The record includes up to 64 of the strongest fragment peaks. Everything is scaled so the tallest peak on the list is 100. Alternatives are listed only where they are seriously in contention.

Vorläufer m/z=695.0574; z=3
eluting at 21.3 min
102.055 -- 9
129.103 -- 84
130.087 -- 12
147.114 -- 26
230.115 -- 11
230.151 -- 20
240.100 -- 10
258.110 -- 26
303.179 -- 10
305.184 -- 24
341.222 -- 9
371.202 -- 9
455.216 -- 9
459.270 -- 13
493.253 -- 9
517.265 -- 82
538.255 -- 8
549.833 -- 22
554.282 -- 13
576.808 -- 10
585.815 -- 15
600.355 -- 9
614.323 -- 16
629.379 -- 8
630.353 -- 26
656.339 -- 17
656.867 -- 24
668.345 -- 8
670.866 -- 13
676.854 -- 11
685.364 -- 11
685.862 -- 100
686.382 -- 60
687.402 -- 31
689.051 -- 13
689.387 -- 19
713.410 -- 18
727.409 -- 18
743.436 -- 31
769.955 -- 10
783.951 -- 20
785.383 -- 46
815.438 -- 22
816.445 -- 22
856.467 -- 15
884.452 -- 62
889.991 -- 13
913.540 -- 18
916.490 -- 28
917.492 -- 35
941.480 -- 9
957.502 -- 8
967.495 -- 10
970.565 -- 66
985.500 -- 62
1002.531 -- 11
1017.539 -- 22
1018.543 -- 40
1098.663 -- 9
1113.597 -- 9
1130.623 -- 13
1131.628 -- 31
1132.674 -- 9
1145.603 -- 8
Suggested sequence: RLEQEEVTKGGIIIPDSAK
Estimated confidence: 0.99
PTMs: none | Elemental formula: C90H155N25O31 | Theoretical neutral mass: 2082.1321 Da | Mass error: +8.8 ppm | Backbone bonds with an ion: 12 of 18 | Observed mass: 2082.150 Da
Peak assignments:
  102.055 immonium E
  129.103 y(1)-H2O
  130.087 y(1)-NH3
  147.114 y(1)
  230.115 int. EQ-CO
  230.151 int. TK
  240.100 int. EQ-H2O
  258.110 int. EQ
  305.184 y(3)
  341.222 int. GGII
  493.253 b(8)++
  517.265 y(5)
  549.833 y(11)++
  576.808 b(10)-H2O++
  585.815 b(10)++
  600.355 y(12)++
  614.323 b(11)++
  630.353 y(6)
  656.339 b(5)
  670.866 b(12)++
  689.051 prec-H2O+++
  689.387 prec-NH3+++
  727.409 b(13)++
  743.436 y(7)
  783.951 b(14)++
  785.383 b(6)
  884.452 b(7)
  889.991 b(16)++
  913.540 y(9)
  957.502 a(8)
  967.495 b(8)-H2O
  970.565 y(10)
  985.500 b(8)
  1098.663 y(11)
  1113.597 b(9)

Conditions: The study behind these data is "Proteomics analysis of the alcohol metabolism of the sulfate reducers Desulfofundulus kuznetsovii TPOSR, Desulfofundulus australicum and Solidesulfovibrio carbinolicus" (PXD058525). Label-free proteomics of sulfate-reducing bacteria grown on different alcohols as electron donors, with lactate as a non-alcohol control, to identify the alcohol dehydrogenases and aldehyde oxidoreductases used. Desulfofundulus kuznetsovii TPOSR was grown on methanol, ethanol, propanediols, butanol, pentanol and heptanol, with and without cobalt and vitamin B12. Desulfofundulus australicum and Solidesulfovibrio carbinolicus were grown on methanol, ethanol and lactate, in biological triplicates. Sample conditions: material: cells; genotype: wild type; treatment: electron donor: methanol; dose: 20 mM; medium: sulfate basal medium with cobalt and vitamin B12; time: mid-exponential phase. Peptides were produced with trypsin as the protease. The instrument was Orbitrap Exploris 480, and the fragmentation method was HCD.